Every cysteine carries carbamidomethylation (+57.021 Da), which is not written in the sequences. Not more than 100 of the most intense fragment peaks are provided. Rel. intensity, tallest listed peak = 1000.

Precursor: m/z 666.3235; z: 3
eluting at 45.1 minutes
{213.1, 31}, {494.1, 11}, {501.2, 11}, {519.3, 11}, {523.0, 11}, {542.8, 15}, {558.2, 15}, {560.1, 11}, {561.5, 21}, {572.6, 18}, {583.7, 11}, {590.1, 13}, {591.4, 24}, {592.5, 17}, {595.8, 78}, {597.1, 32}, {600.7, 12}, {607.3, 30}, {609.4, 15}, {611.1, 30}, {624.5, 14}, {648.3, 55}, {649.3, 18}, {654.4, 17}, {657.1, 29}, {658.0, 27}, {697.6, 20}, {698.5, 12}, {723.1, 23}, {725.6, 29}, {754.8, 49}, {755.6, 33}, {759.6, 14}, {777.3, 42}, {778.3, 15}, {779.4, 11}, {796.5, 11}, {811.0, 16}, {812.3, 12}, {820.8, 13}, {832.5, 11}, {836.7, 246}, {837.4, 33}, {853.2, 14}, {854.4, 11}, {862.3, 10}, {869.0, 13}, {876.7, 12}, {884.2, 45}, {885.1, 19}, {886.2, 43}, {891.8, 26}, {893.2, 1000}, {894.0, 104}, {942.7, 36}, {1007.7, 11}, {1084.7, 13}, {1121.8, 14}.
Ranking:
1. LVIYDQFKNVEEEHSF: 99%
Molecular formula: C92H133N21O29 | Explained intensity: 65% | Cleavages seen: 8 of 15 | Protein: Uncharacterized protein YycD (yycD, P37480) | Protein positions: 51-66 | Taxon: Bacillus subtilis | Precursor neutral mass: 1995.949 Da | Order not fixed by the main ion series: Q6-N9, E12-F16
Fragment ions: 648.3 is y5 | 777.3 is y6 | 697.6 is y11^2 | 754.8 is y12^2 | 836.7 is y13^2 | 893.2 is y14^2 | 595.8 is y14^3 | 942.7 is y15^2 | 213.1 is b2 | 561.5 is b9^2 | 611.1 is b10^2 | 649.3 is y5 iso1 | 778.3 is y6 iso1

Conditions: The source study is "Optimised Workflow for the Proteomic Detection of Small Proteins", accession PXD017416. Taxonomy: Bacillus subtilis subsp. subtilis str. 168. Cleaved with trypsin. Fragmentation used: CID. Fragment tolerance: 0.5 m/z.